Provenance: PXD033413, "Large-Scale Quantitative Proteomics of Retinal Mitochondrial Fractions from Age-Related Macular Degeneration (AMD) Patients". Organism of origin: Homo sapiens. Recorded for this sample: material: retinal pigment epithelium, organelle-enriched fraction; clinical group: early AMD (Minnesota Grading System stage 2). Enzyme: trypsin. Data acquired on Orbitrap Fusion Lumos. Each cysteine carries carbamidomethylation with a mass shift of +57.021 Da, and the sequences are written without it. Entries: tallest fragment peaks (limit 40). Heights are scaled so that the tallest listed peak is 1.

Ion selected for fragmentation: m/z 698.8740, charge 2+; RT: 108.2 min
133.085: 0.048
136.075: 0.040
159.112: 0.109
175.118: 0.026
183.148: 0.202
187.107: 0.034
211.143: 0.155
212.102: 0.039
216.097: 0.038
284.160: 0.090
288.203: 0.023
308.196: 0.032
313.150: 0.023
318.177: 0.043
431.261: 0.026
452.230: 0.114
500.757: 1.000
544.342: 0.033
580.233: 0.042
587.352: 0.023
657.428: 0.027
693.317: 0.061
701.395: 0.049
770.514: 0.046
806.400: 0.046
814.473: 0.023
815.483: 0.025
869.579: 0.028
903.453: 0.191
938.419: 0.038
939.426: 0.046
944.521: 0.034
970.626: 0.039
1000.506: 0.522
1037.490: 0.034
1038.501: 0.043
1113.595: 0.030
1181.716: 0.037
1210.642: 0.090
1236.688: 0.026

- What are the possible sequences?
  SVPLPPLIMNCR 99%

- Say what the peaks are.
  159.112 [a2] | 175.118 [y1] | 183.148 [internal PL-CO] | 187.107 [b2] | 211.143 [internal PL] | 284.160 [b3] | 308.196 [internal PLP] | 452.230 [y7++] | 500.757 [y8++] | 580.233 [y4] | 693.317 [y5] | 806.400 [y6] | 903.453 [y7] | 1000.506 [y8] | 1113.595 [y9] | 1210.642 [y10]

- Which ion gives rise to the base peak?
  mz=500.757; ion=y8++; description=the last 8 residues (PPLIMNCR), charge 2+